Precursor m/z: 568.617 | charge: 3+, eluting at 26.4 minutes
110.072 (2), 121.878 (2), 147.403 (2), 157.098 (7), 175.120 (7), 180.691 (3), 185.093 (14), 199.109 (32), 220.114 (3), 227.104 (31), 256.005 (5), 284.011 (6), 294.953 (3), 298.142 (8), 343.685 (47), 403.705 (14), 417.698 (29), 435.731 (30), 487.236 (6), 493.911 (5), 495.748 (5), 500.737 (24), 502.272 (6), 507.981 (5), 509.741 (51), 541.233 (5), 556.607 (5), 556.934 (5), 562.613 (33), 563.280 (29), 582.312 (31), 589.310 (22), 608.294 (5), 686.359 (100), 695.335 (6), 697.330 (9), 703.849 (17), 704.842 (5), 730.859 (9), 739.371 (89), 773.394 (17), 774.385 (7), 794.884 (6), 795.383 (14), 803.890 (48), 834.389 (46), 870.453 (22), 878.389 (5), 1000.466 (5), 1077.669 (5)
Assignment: PEAQDRHPSPSGVGNR
P(correct): 99%
Monoisotopic mass: 1702.8135 Da | Cleavages seen: 11 of 15 | Taxon: Homo sapiens | Observed mass: 1702.829 Da | Order taken from the database: Q4-D5, G12-N15
Annotated peaks:
m/z 110.072: imm. H
m/z 157.098: internal GV
m/z 175.120: y1
m/z 185.093: internal PS
m/z 199.109: a2
m/z 227.104: b2
m/z 298.142: b3
m/z 343.685: y7++
m/z 417.698: b7++
m/z 435.731: y9++
m/z 495.748: y10-NH3++
m/z 500.737: b9-H2O++
m/z 502.272: y5
m/z 509.741: b9++
m/z 541.233: b5
m/z 562.613: p-H2O+++
m/z 582.312: y11++
m/z 589.310: y6
m/z 686.359: y7
m/z 695.335: y13-NH3++
m/z 697.330: b6
m/z 703.849: y13++
m/z 730.859: y14-NH3++
m/z 739.371: y14++
m/z 773.394: y8
m/z 794.884: y15-H2O++
m/z 795.383: y15-NH3++
m/z 803.890: y15++
m/z 834.389: b7
m/z 870.453: y9
m/z 1000.466: b9-H2O

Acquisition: In terms of species, the sample is from Homo sapiens. Fragmentation type: HCD.